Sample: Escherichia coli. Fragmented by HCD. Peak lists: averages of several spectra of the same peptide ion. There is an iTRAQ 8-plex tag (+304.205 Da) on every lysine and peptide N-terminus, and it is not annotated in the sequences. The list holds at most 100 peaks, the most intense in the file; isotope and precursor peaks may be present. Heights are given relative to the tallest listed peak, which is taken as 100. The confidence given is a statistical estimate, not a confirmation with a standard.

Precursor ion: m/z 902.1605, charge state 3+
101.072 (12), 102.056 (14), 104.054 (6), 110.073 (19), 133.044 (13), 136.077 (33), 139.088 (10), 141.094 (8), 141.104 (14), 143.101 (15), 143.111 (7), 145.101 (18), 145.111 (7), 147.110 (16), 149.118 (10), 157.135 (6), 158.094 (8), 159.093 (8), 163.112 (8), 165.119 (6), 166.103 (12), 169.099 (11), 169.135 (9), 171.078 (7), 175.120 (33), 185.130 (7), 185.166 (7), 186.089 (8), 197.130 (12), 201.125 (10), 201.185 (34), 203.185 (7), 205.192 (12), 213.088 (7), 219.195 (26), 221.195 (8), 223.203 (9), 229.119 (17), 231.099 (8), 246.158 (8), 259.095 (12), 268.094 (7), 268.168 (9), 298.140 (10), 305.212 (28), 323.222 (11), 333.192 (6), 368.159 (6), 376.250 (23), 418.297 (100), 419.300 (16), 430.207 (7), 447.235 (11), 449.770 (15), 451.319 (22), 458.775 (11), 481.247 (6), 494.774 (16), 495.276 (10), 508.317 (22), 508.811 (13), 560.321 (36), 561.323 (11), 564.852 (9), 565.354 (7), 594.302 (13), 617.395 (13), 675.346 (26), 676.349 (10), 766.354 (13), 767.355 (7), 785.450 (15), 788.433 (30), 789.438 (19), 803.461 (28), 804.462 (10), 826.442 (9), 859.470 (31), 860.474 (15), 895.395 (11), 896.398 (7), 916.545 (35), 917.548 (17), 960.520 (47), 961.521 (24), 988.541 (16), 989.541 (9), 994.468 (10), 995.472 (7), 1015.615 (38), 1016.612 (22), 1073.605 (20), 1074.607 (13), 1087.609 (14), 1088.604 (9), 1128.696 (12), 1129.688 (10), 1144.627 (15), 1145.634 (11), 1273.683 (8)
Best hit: LPSGGSIVIDSTEALTAIDINSAR [very strong, 99%]
Modifications: only the fixed ones
Formula: C109[13C]7H198N31[15N]O41
Calculated mass: 2703.4597 Da
Intensity explained: 47%
Stretches of unproven order: P2-S6, D10-T12, E13-A14
What each peak is: 102.056 -> E immonium, 158.094 -> y1-NH3, 175.120 -> y1, 246.158 -> y2, 305.212 -> tag ion, 333.192 -> y3, 418.297 -> b1, 419.300 -> b1 M+1, 430.207 -> y4-NH3, 447.235 -> y4, 560.321 -> y5, 561.323 -> y5 M+1, 675.346 -> y6, 676.349 -> y6 M+1, 785.450 -> b6-H2O, 788.433 -> y7, 789.438 -> y7 M+1, 803.461 -> b6, 804.462 -> b6 M+1, 859.470 -> y8, 860.474 -> y8 M+1, 916.545 -> b7, 917.548 -> b7 M+1, 960.520 -> y9, 961.521 -> y9 M+1, 1015.615 -> b8, 1016.612 -> b8 M+1, 1073.605 -> y10, 1074.607 -> y10 M+1, 1128.696 -> b9, 1129.688 -> b9 M+1, 1273.683 -> y12